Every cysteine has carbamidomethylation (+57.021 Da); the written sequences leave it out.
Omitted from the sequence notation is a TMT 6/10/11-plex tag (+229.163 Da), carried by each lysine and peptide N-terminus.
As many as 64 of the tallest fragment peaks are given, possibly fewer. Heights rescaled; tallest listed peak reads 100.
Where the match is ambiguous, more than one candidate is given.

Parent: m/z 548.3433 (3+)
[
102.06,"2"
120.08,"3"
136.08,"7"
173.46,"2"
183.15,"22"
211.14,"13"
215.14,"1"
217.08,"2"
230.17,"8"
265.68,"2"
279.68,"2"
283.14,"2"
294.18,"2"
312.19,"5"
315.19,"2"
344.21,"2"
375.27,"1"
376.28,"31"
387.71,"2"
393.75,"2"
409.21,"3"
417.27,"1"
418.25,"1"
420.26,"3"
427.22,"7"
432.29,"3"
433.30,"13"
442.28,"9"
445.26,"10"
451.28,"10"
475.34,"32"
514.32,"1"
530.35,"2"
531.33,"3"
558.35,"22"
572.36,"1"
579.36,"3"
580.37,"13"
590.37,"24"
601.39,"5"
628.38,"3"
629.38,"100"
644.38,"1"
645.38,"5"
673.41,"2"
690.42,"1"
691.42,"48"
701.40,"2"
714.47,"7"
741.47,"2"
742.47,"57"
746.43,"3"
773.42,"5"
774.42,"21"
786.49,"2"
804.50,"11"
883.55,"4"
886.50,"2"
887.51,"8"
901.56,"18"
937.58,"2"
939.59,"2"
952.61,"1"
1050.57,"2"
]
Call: NTLAIPLTDVK (confidence 99%)
PTMs: only the fixed ones | Formula: C69[13C]8H133N15[15N]2O21 | Source protein: Protein-glutamine gamma-glutamyltransferase 4 (TGM4, P49221) | Residues: 611-621 | Taxon: Homo sapiens | Neutral mass: 1642.008 Da
Fragment ions:
[
102.06,"2" "?"
120.08,"3" "?"
136.08,"7" "?"
173.46,"2" "?"
183.15,"22" "int(IP-CO)"
211.14,"13" "int(IP)"
215.14,"1" "int(TL)"
217.08,"2" "int(TD)"
230.17,"8" "intact tag"
265.68,"2" "?"
279.68,"2" "?"
283.14,"2" "?"
294.18,"2" "int(PLT-H2O)"
312.19,"5" "int(PLT)"
315.19,"2" "?"
344.21,"2" "b1"
375.27,"1" "?"
376.28,"31" "y1"
387.71,"2" "?"
393.75,"2" "y5-H2O^2+"
409.21,"3" "?"
417.27,"1" "a2"
418.25,"1" "?"
420.26,"3" "?"
427.22,"7" "int(PLTD)"
432.29,"3" "?"
433.30,"13" "?"
442.28,"9" "y6-H2O^2+"
445.26,"10" "b2"
451.28,"10" "y6^2+"
475.34,"32" "y2"
514.32,"1" "?"
530.35,"2" "a3"
531.33,"3" "?"
558.35,"22" "b3"
572.36,"1" "y3-H2O"
579.36,"3" "?"
580.37,"13" "?"
590.37,"24" "y3"
601.39,"5" "a4"
628.38,"3" "?"
629.38,"100" "b4"
644.38,"1" "?"
645.38,"5" "?"
673.41,"2" "y4-H2O"
690.42,"1" "?"
691.42,"48" "y4"
701.40,"2" "?"
714.47,"7" "a5"
741.47,"2" "?"
742.47,"57" "b5"
746.43,"3" "?"
773.42,"5" "?"
774.42,"21" "?"
786.49,"2" "y5-H2O"
804.50,"11" "y5"
883.55,"4" "y6-H2O"
886.50,"2" "?"
887.51,"8" "?"
901.56,"18" "y6"
937.58,"2" "?"
939.59,"2" "?"
952.61,"1" "b7"
1050.57,"2" "?"
]

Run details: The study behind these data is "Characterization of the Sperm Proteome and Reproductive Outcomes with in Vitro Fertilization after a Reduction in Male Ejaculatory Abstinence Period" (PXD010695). Source organism: Homo sapiens. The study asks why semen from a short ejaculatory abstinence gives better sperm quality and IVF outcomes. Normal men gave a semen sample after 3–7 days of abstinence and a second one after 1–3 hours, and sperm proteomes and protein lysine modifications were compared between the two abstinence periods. Sperm proteins digested with trypsin; label-free LC-MS/MS proteomics and analysis of lysine modifications (trimethyl, butyryl, propionyl, malonyl). Experimental condition: material: sperm from semen; clinical group: normal. Cleaved with trypsin. The instrument in this experiment was Orbitrap Fusion; ions were fragmented by HCD.